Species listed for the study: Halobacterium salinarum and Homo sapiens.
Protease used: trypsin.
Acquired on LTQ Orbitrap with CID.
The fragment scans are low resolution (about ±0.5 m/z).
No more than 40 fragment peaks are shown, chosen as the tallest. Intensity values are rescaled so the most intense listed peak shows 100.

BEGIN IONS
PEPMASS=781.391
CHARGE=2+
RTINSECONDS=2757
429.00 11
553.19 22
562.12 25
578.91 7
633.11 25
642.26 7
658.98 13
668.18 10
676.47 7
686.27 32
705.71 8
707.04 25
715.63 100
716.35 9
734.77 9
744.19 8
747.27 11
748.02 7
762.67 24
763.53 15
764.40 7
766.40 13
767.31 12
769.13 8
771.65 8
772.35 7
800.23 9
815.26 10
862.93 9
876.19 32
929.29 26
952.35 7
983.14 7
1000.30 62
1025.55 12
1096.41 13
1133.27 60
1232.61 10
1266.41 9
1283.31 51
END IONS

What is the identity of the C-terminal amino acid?
Leucine or isoleucine (L/I).

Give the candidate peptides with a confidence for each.
ETVVSGLENAPDAFL
Assignment confidence: high
Lower-ranked matches: none

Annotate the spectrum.
429.00	b4
562.12	y5
633.11	y6
668.18	b7-H2O
686.27	b7
747.27	y7
772.35	precursor-H2O²⁺
815.26	b8
876.19	y8
929.29	b9
983.14	b10-NH3
1000.30	b10
1133.27	y11
1232.61	y12
1266.41	b13-NH3
1283.31	b13